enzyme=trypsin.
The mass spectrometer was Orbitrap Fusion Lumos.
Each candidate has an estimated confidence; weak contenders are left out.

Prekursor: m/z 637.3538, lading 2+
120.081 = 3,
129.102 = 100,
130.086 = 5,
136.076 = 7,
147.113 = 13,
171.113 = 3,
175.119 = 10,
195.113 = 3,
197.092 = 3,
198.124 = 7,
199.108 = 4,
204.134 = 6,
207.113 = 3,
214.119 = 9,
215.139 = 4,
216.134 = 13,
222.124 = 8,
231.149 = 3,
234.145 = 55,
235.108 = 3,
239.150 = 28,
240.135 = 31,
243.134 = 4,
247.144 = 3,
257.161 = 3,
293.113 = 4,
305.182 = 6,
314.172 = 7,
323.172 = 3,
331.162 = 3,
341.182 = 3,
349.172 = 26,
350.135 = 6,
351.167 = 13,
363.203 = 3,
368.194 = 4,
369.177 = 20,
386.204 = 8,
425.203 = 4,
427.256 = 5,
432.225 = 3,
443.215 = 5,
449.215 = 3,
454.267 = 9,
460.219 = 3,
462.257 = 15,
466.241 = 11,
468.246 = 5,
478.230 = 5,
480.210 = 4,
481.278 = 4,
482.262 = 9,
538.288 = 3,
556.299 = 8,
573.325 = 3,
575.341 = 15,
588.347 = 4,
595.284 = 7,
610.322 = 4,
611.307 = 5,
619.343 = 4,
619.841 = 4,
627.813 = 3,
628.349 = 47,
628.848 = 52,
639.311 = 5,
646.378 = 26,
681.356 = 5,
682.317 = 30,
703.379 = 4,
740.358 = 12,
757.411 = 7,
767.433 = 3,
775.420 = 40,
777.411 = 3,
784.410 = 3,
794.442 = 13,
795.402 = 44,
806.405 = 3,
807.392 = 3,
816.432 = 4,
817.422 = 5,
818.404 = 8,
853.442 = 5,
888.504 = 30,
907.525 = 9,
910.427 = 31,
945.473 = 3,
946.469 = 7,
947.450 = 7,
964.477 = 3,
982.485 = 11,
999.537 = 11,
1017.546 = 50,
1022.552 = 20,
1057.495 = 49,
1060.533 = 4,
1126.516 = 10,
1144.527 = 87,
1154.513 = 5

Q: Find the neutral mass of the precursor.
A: From (m/z − 1.00728) × 2 we get 1272.693 Da.

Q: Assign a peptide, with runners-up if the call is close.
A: QKEIEALIDSK - 0.99

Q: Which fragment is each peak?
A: 129.102 y1-H2O; 130.086 y1-NH3; 147.113 y1; 215.139 int EI-CO; 216.134 y2-H2O; 234.145 y2; 239.150 b2-H2O; 240.135 b2-NH3; 243.134 int EI; 257.161 b2; 314.172 int IEA; 331.162 y3-H2O; 341.182 b6-H2O 2+; 349.172 y3; 368.194 b3-H2O; 369.177 b3-NH3; 386.204 b3; 427.256 int IEAL; 443.215 int EIEA; 454.267 b8-H2O 2+; 462.257 y4; 481.278 b4-H2O; 482.262 b4-NH3; 573.325 y10 2+; 575.341 y5; 610.322 b5-H2O; 611.307 b5-NH3; 628.349 prec-H2O 2+; 628.848 prec-H2O 2+ isotope; 646.378 y6; 681.356 b6-H2O; 757.411 y7-H2O; 775.420 y7; 794.442 b7-H2O; 888.504 y8; 907.525 b8-H2O; 999.537 y9-H2O; 1017.546 y9; 1022.552 b9-H2O

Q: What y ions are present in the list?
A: y1, y2, y3, y4, y5, y6, y7, y8, y9 and y10.

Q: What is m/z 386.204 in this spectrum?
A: m/z: 386.204 | Ion: b3 | Description: the first 3 residues (QKE), charge 1+

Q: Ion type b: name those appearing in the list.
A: b2 and b3.

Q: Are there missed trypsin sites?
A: Missed cleavage count: 1; located after K2.